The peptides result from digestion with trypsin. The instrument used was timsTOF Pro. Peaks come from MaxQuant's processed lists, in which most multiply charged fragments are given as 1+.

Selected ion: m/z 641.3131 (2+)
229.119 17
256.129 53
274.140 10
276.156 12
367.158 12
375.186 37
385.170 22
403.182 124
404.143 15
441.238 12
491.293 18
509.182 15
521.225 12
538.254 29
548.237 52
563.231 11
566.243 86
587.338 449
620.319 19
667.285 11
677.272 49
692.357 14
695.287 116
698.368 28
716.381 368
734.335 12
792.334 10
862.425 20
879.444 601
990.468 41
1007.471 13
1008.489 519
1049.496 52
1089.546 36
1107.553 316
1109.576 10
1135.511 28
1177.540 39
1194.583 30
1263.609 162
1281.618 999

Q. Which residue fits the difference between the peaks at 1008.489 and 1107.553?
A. A difference of 99.064 is observed; it matches valine (V), residue mass 99.068.

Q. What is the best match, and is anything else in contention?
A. SSVEYEPK[hydroxyisobutyryl]EK
Confidence: highly likely
Not ruled out: none

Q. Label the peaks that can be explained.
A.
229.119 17 int VE
256.129 53 b3-H2O
274.140 10 b3
276.156 12 y2
367.158 12 none
375.186 37 a4
385.170 22 b4-H2O
403.182 124 b4
404.143 15 none
441.238 12 none
491.293 18 none
509.182 15 none
521.225 12 int VEYE
538.254 29 none
548.237 52 b5-H2O
563.231 11 none
566.243 86 b5
587.338 449 y4
620.319 19 none
667.285 11 none
677.272 49 b6-H2O
692.357 14 none
695.287 116 b6
698.368 28 y5-H2O
716.381 368 y5
734.335 12 none
792.334 10 b7
862.425 20 y6-NH3
879.444 601 y6
990.468 41 y7-H2O
1007.471 13 none
1008.489 519 y7
1049.496 52 none
1089.546 36 y8-H2O
1107.553 316 y8
1109.576 10 none
1135.511 28 b9
1177.540 39 none
1194.583 30 y9
1263.609 162 none
1281.618 999 parent

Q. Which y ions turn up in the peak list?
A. y2, y4, y5, y6, y7, y8 and y9.

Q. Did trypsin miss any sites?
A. None present.